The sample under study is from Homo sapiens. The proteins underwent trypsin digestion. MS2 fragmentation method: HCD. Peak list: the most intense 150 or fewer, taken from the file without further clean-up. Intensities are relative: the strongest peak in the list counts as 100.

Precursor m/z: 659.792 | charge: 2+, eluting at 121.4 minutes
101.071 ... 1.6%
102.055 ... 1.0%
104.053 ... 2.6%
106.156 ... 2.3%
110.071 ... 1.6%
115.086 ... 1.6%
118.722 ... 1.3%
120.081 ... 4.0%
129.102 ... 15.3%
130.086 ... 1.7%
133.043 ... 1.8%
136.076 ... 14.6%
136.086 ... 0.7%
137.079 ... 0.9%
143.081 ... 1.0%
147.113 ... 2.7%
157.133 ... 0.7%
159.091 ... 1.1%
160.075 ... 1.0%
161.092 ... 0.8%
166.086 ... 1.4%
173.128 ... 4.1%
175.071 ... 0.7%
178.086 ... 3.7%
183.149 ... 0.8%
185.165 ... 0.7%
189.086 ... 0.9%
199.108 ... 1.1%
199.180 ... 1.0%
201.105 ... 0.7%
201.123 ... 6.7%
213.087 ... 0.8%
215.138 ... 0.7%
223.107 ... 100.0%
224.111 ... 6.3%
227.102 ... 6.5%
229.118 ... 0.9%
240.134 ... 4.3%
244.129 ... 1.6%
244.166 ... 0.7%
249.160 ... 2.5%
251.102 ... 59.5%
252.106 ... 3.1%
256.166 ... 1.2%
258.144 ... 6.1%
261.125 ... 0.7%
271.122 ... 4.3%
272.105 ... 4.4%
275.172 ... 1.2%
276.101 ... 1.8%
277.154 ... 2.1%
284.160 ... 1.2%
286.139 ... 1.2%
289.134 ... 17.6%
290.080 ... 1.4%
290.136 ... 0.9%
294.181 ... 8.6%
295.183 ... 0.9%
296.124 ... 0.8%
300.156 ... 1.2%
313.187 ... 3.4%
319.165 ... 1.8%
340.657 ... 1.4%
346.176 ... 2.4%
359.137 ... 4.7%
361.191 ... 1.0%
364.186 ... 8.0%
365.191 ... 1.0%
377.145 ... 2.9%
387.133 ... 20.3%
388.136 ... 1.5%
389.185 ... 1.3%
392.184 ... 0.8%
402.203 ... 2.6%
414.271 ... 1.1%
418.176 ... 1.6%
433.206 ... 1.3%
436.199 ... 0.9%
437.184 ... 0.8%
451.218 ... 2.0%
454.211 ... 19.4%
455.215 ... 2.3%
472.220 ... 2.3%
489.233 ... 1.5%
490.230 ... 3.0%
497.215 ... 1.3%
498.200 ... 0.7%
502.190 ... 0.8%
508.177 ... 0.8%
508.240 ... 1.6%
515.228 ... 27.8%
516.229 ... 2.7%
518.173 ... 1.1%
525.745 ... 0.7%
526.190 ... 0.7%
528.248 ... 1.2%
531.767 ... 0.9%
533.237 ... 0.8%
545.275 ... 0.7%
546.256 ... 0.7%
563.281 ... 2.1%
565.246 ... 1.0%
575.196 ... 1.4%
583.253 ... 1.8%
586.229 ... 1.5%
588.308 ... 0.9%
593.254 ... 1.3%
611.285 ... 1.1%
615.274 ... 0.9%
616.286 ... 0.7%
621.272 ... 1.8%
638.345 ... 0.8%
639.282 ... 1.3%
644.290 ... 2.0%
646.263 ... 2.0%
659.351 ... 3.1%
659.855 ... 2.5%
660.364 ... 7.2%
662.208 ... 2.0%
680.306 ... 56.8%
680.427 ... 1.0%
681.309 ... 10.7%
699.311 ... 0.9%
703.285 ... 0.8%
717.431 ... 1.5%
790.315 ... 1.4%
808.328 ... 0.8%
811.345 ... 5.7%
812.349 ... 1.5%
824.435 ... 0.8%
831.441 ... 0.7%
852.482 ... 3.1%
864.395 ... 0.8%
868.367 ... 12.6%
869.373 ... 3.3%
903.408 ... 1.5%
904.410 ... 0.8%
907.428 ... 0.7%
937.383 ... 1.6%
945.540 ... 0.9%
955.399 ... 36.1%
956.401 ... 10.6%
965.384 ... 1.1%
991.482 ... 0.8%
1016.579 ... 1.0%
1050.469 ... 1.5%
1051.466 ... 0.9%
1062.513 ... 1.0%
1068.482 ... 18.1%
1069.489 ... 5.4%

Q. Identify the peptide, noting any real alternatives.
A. SYLSGMPEC(cam)KF - very strong, 99%

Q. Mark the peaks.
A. 102.055 (Imm-E); 104.053 (Imm-M); 120.081 (Imm-F); 133.043 (Imm-C(cam)); 136.076 (Imm-Y); 137.079 (Imm-Y iso1); 166.086 (y1); 173.128 (int(LS-28)); 199.108 (int(PE-28)); 201.123 (int(LS)); 223.107 (a2); 224.111 (a2 iso1); 227.102 (int(PE)); 240.134 (int(LSG-18)); 251.102 (b2); 252.106 (b2 iso1); 258.144 (int(LSG)); 276.101 (int(SGM)); 277.154 (y2-17); 289.134 (int(C(cam)K)); 290.080 (int(EC(cam))); 290.136 (int(C(cam)K) iso1); 294.181 (y2); 295.183 (y2 iso1); 340.657 (y5^2); 346.176 (b3-18); 364.186 (b3); 365.191 (b3 iso1); 387.133 (int(PEC(cam))); 388.136 (int(PEC(cam)) iso1); 389.185 (int(LSGM)); 418.176 (int(EC(cam)K)); 433.206 (b4-18); 436.199 (y3-18); 437.184 (y3-17); 451.218 (b4); 454.211 (y3); 455.215 (y3 iso1); 490.230 (b5-18); 508.240 (b5); 515.228 (int(PEC(cam)K)); 516.229 (int(PEC(cam)K) iso1); 518.173 (int(MPEC(cam))); 525.745 (y9-18^2); 565.246 (y4-18); 583.253 (y4); 611.285 (a6); 621.272 (b6-18); 639.282 (b6); 680.306 (y5); 681.309 (y5 iso1); 811.345 (y6); 812.349 (y6 iso1); 868.367 (y7); 869.373 (y7 iso1); 937.383 (y8-18); 955.399 (y8); 956.401 (y8 iso1); 1050.469 (y9-18); 1051.466 (y9-18 iso1); 1068.482 (y9); 1069.489 (y9 iso1)

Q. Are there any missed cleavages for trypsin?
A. Yes: after K10 (1 in all).

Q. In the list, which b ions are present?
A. b2, b3, b4, b5 and b6.

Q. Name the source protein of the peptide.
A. AP-2 complex subunit mu (AP2M1, Q96CW1), residues 204 to 214.

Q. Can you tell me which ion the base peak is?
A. The peak at m/z 223.107 comes from a2, that is, the first 2 residues (SY), charge 1+, minus CO.